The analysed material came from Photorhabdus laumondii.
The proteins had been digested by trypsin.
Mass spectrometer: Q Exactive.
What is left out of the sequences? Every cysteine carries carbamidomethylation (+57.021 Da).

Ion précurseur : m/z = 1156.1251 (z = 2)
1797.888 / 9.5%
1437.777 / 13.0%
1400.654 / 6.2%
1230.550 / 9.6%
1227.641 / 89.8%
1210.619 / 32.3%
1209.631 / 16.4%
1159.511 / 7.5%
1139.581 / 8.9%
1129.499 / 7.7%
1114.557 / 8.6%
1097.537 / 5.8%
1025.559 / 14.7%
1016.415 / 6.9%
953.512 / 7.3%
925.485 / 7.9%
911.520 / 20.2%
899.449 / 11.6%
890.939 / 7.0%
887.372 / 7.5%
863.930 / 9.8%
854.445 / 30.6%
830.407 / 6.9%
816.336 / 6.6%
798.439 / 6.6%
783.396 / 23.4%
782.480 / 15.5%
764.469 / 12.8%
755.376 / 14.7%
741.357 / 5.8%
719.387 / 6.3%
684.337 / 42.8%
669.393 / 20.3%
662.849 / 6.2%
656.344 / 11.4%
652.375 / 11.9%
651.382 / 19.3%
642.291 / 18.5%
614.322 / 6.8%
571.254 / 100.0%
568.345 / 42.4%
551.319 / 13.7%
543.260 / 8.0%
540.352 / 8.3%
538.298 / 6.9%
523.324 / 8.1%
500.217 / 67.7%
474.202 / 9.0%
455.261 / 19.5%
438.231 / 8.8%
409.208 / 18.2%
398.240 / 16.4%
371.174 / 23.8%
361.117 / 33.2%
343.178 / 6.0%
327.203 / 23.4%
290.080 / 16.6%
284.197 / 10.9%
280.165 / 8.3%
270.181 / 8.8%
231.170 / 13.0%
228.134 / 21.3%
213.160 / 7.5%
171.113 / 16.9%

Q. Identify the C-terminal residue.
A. L/I, leucine or isoleucine.

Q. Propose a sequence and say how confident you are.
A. INVAGLTLENMAPLCEAIVAVL
Confidence: 0.99

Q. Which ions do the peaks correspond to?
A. 171.113 int(VA), 213.160 y2-H2O+, 228.134 b2+, 231.170 y2+, 270.181 int(VAV), 284.197 y3-H2O+, 290.080 int(CE), 327.203 b3+, 361.117 int(CEA), 371.174 int(PLC), 398.240 b4+, 438.231 b5-NH3+, 455.261 b5+, 474.202 int(LCEA), 500.217 int(PLCE), 540.352 a6+, 551.319 b6-NH3+, 568.345 b6+, 571.254 int(PLCEA), 651.382 b7-H2O+, 652.375 b7-H2O+ isotope, 669.393 b7+, 684.337 int(PLCEAI), 764.469 b8-H2O+, 782.480 b8+, 911.520 b9+, 1025.559 b10+, 1139.581 b11-NH3+, 1209.631 b12-H2O+, 1210.619 b12-NH3+, 1227.641 b12+, 1437.777 b14+, 1797.888 b17+

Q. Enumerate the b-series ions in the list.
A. b2, b3, b4, b5, b6, b7, b8, b9, b10, b12, b14 and b17.

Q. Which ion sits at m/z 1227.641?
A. m/z: 1227.641 | Ion: b12+ | Description: the first 12 residues (INVAGLTLENMA), charge 1+

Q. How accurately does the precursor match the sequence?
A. Against the calculated m/z of 1156.1236, the error is +1.3 ppm.